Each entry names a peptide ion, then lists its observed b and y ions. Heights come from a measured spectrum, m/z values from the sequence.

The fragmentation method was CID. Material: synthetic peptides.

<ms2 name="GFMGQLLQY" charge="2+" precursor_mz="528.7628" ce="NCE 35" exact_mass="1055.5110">
<mz_values>182.08 205.10 310.14 336.14 393.16 423.22 521.22 536.31 634.30 664.37 721.39 747.39 852.43 875.44</mz_values>
<intensity_values>370 30 440 110 50 460 1000 580 410 40 150 420 50 800</intensity_values>
<label>"y1" "b2" "y2" "b3" "b4" "y3" "b5" "y4" "b6" "y5" "y6" "b7" "y7" "b8"</label>
</ms2>

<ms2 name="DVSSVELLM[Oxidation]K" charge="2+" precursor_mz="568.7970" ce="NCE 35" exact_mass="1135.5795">
<mz_values>215.10 294.15 302.13 374.72 389.17 407.23 461.75 488.24 511.28 520.32 617.28 649.36 730.36 748.43 835.46 843.45 922.49 990.48</mz_values>
<intensity_values>230 120 80 10 50 140 340 160 20 170 110 590 90 210 210 100 1000 170</intensity_values>
<label>"b2" "y2" "b3" "y6++" "b4" "y3" "y8++" "b5" "y9++" "y4" "b6" "y5" "b7" "y6" "y7" "b8" "y8" "b9"</label>
</ms2>

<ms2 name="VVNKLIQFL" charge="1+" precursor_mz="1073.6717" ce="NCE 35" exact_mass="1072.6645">
<mz_values>441.28 554.37 667.45 761.49 795.51 875.53 942.58</mz_values>
<intensity_values>90 210 470 70 380 100 1000</intensity_values>
<label>"b4" "b5" "b6" "y6" "b7" "y7" "b8"</label>
</ms2>

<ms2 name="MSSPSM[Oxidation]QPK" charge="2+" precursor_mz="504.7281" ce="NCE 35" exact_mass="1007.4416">
<mz_values>147.11 219.08 244.17 306.11 352.18 372.22 395.69 439.21 490.20 519.26 606.29 637.23 703.34 765.29 790.38 862.34 877.41</mz_values>
<intensity_values>61 212 91 121 121 61 1000 212 394 61 121 61 727 30 545 91 212</intensity_values>
<label>"y1" "b2" "y2" "b3" "y6++" "y3" "y7++" "y8++" "b5" "y4" "y5" "b6" "y6" "b7" "y7" "b8" "y8"</label>
</ms2>

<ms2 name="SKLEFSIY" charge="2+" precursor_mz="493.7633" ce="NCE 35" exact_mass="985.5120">
<mz_values>182.08 216.13 295.17 329.22 382.20 403.23 450.25 458.26 529.27 605.33 658.31 692.36 771.39 805.45</mz_values>
<intensity_values>310 80 60 20 90 60 40 290 230 240 40 100 160 1000</intensity_values>
<label>"y1" "b2" "y2" "b3" "y3" "b7++" "y7++" "b4" "y4" "b5" "y5" "b6" "y6" "b7"</label>
</ms2>

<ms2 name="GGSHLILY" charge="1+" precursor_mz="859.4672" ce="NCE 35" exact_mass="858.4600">
<mz_values>339.14 452.23 565.31 658.39 678.39</mz_values>
<intensity_values>20 210 670 20 1000</intensity_values>
<label>"b4" "b5" "b6" "y5" "b7"</label>
</ms2>

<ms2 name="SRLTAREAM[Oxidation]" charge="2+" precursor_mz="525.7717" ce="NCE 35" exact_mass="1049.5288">
<mz_values>166.05 244.14 343.21 407.73 443.25 694.32 807.40 885.49</mz_values>
<intensity_values>750 250 250 625 750 125 375 1000</intensity_values>
<label>"y1" "b2" "b6++" "b7++" "b8++" "y6" "y7" "b8"</label>
</ms2>

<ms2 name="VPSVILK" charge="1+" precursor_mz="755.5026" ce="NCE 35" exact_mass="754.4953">
<mz_values>260.20 284.16 373.28 383.23 472.35 496.31 559.38 609.40 656.43</mz_values>
<intensity_values>80 310 300 360 180 1000 220 820 350</intensity_values>
<label>"y2" "b3" "y3" "b4" "y4" "b5" "y5" "b6" "y6"</label>
</ms2>

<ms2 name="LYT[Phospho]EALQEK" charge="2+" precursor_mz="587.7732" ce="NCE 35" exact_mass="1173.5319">
<mz_values>259.15 276.16 277.15 294.67 359.19 404.21 449.70 458.17 517.30 531.23 658.25 717.38 771.33 898.39 899.39 1028.43 1061.46</mz_values>
<intensity_values>40 240 460 30 90 370 40 300 690 370 160 620 110 1000 410 130 140</intensity_values>
<label>"y4++" "y2" "b2" "y5++" "y6++" "y3" "y7++" "b3" "y4" "y8++" "b5" "y6" "b6" "y7" "b7" "b8" "y8"</label>
</ms2>

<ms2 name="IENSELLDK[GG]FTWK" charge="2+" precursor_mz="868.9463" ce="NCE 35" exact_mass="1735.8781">
<mz_values>333.19 357.18 434.24 444.21 469.74 526.28 573.25 581.31 582.82 647.35 652.33 686.34 690.86 702.85 747.88 795.89 799.42 812.40 823.45 914.45 938.47 1051.56 1156.58 1164.64 1293.68 1303.65 1380.72 1404.70 1494.76 1590.78</mz_values>
<intensity_values>150 50 260 90 20 10 120 470 20 20 20 140 90 10 620 30 120 710 600 210 1000 850 210 720 200 180 160 130 100 110</intensity_values>
<label>"y2" "b3" "y3" "b4" "y6++" "y7++" "b5" "y4" "y8++" "y9++" "b10++" "b6" "y10++" "b11++" "y11++" "b12++" "b7" "y12++" "y5" "b8" "y6" "y7" "b9" "y8" "y9" "b10" "y10" "b11" "y11" "b12"</label>
</ms2>

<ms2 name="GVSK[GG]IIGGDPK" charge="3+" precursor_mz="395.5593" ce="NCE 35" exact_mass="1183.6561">
<mz_values>147.11 157.10 237.12 243.64 244.17 293.66 300.18 350.21 356.72 385.23 413.74 416.21 471.27 473.24 486.27 514.79 586.32 599.35 699.40 712.44</mz_values>
<intensity_values>10 90 30 20 490 200 120 20 350 40 20 90 600 780 70 1000 180 320 10 60</intensity_values>
<label>"y1" "b2" "y5++" "b4++" "y2" "y6++" "b5++" "y7++" "b6++" "b7++" "b8++" "y4" "y8++" "y5" "b4" "y9++" "y6" "b5" "y7" "b6"</label>
</ms2>

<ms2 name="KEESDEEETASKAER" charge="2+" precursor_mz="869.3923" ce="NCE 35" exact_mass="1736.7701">
<mz_values>304.16 375.20 503.29 575.27 589.25 590.33 661.36 676.30 718.29 740.82 762.41 805.34 847.33 891.45 976.37 1020.50 1077.42 1148.46 1149.54 1235.49 1264.57 1351.60 1363.59 1434.62 1480.64 1563.67 1609.68</mz_values>
<intensity_values>52 155 206 113 567 567 536 196 371 474 855 773 371 536 268 722 227 144 1000 144 351 711 155 62 217 268 93</intensity_values>
<label>"y2" "y3" "y4" "y10++" "b5" "y5" "y6" "y12++" "b6" "y13++" "y7" "y14++" "b7" "y8" "b8" "y9" "b9" "b10" "y10" "b11" "y11" "y12" "b12" "b13" "y13" "b14" "y14"</label>
</ms2>

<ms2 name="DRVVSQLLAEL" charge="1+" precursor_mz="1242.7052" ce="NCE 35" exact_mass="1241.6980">
<mz_values>685.36 798.45 911.53 982.57 1111.61 1127.68</mz_values>
<intensity_values>20 20 30 50 260 1000</intensity_values>
<label>"b6" "b7" "b8" "b9" "b10" "y10"</label>
</ms2>

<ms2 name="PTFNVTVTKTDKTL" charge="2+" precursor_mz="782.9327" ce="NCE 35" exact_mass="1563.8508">
<mz_values>346.18 361.24 453.27 460.22 476.27 494.78 503.79 545.30 553.33 559.29 577.32 602.81 610.35 660.34 666.86 683.88 705.41 717.39 734.41 759.40 806.46 860.45 905.53 988.55 1006.58 1089.59 1105.65 1204.62 1332.72</mz_values>
<intensity_values>10 50 10 100 30 20 20 10 20 140 90 20 10 290 100 50 140 1000 20 90 240 90 140 100 490 70 310 180 80</intensity_values>
<label>"b3" "y3" "y8++" "b4" "y4" "b9++" "y9++" "b10++" "y10++" "b5" "y5" "b11++" "y11++" "b6" "b12++" "y12++" "y6" "b13++" "y13++" "b7" "y7" "b8" "y8" "b9" "y9" "b10" "y10" "b11" "b12"</label>
</ms2>